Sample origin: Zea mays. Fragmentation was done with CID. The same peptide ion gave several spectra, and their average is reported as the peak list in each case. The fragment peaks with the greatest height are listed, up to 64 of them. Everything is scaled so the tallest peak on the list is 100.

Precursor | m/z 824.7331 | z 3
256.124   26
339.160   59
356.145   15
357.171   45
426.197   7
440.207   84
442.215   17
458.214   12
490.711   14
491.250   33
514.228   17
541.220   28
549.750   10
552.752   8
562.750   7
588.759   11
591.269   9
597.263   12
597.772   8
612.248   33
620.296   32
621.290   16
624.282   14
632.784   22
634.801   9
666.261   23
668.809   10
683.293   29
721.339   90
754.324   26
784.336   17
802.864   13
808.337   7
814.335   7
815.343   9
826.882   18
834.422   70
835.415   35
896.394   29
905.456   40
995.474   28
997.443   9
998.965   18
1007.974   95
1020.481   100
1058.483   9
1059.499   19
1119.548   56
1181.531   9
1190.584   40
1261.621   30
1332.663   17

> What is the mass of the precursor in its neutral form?
2471.177 Da = 3 × (m/z − 1.00728).

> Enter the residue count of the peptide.
The peptide has 25 residues.

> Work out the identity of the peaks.
| m/z | ion |
|---|---|
| 491.25 | y4 |
| 620.30 | y5 +E |
| 721.34 | y6 +T |
| 834.42 | y7 +I |
| 905.46 | y8 +A |
| 1020.48 | y9 +D |
| 1119.55 | y10 +V |
| 1190.58 | y11 +A |
| 1261.62 | y12 +A |
| 1332.66 | y13 +A |
| 1007.97 | y20++ |
| 1058.48 | y21++ +T |
| 256.12 | b3 +[Acetyl]-AAA |
| 357.17 | b4 +T |
| 458.21 | b5 +T |
| 998.97 | y20-H2O++ |
| 339.16 | b4-H2O |
| 440.21 | b5-H2O |
| 356.15 | int. PEE |
| 541.22 | int. PEENA |
| 612.25 | int. PEENAA |
| 621.29 | y5 iso1 |
| 835.42 | y7 iso1 |

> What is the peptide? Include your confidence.
[Acetyl]-AAATTPEENAAAAAAVDAITETTNR (99%)

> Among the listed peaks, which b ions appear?
b3, b4 and b5.